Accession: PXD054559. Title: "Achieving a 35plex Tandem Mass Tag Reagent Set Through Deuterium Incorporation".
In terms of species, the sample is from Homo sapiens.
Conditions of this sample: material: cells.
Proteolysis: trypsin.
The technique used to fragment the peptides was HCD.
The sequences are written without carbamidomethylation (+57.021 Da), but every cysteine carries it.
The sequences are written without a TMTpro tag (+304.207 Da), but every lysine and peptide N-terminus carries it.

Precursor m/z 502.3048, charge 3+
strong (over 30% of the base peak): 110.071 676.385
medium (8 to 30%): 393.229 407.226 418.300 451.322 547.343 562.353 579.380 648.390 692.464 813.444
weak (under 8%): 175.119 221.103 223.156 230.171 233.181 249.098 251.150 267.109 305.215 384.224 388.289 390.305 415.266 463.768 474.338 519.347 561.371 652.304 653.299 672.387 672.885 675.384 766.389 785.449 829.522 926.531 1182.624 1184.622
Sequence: LEEHLQK - almost certain, 99%
Chemical formula: C55[13C]14H115N13[15N]4O19 | Calculated monoisotopic mass: 1503.8906 Da | Precursor error: +1.3 ppm | Protein: Protein Hook homolog 2 (HOOK2, Q96ED9) | Taxon: Homo sapiens | Precursor neutral mass: 1503.893 Da | Stretches of unproven order: none
Peak assignments: 110.07 is imm. H; 676.39 is b3; 407.23 is b4++; 579.38 is y2; 451.32 is y1; 547.34 is b2; 692.46 is y3; 562.35 is y2-NH3; 648.39 is a3; 813.44 is b4; 418.30 is b1; 305.22 is intact tag; 785.45 is a4; 267.11 is internal-EH; 251.15 is internal-HL; 561.37 is y2-H2O; 249.10 is internal-EH-H2O; 415.27 is y4++; 223.16 is internal-HL-CO; 519.35 is a2; 390.31 is a1; 829.52 is y4; 463.77 is b5++; 926.53 is b5